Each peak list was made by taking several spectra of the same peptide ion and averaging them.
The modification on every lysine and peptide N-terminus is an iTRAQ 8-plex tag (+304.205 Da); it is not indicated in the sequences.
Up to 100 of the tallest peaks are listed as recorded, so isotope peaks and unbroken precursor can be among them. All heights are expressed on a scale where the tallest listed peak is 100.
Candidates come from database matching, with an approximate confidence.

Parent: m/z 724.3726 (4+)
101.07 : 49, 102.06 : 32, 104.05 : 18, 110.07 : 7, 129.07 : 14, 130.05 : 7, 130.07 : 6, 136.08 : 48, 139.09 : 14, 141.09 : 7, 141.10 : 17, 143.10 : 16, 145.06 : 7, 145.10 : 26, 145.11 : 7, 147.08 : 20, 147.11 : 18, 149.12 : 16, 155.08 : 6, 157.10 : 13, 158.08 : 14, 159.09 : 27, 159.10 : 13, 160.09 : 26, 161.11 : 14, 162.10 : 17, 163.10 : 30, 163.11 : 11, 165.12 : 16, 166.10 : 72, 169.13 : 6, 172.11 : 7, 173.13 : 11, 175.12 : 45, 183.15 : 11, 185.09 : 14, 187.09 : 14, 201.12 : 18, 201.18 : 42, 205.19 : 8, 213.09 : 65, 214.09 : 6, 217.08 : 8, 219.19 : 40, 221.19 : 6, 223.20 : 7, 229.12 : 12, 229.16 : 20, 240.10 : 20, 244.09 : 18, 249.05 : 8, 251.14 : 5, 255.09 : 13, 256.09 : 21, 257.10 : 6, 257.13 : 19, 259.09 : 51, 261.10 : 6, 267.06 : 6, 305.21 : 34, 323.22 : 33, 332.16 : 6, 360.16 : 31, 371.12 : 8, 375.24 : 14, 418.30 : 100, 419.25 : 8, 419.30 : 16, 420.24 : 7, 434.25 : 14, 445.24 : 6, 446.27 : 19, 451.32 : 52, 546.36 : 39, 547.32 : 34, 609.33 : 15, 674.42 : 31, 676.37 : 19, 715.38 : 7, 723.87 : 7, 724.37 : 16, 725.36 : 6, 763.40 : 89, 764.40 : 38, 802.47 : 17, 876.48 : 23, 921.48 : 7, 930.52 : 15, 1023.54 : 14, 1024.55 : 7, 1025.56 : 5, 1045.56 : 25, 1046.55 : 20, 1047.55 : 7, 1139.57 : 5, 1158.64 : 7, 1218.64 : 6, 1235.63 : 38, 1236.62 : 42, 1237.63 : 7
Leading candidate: IQQQQDIDN[Deamidated]GTLPDFISETASIR, probability 0.99
PTMs: deamidation on N9
Chemical formula: C117[13C]7H200N33[15N]O45
Calculated mass: 2893.4612 Da
Matched intensity: 42%
Order not fixed by the main ion series: D8-L12, P13-D14, S21-I22
Ion assignments: 101.07 is immonium Q; 102.06 is immonium E; 175.12 is y1+; 305.21 is intact tag; 360.16 is internal-PDF; 375.24 is y3+; 418.30 is b1+; 419.30 is b1+ isotope; 446.27 is y4+; 546.36 is b2+; 547.32 is y5+; 609.33 is y11-H2O++; 674.42 is b3+; 676.37 is y6+; 724.37 is p++++; 763.40 is y7+; 764.40 is y7+ isotope; 802.47 is b4+; 876.48 is y8+; 930.52 is b5+; 1023.54 is y9+; 1024.55 is y9+ isotope; 1025.56 is y9+ 2nd isotope; 1045.56 is b6+; 1046.55 is b6+ isotope; 1047.55 is b6+ 2nd isotope; 1158.64 is b7+; 1235.63 is y11+; 1236.62 is y11+ isotope; 1237.63 is y11+ 2nd isotope

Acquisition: The sample originates from Escherichia coli. Tandem mass spectra were obtained by HCD.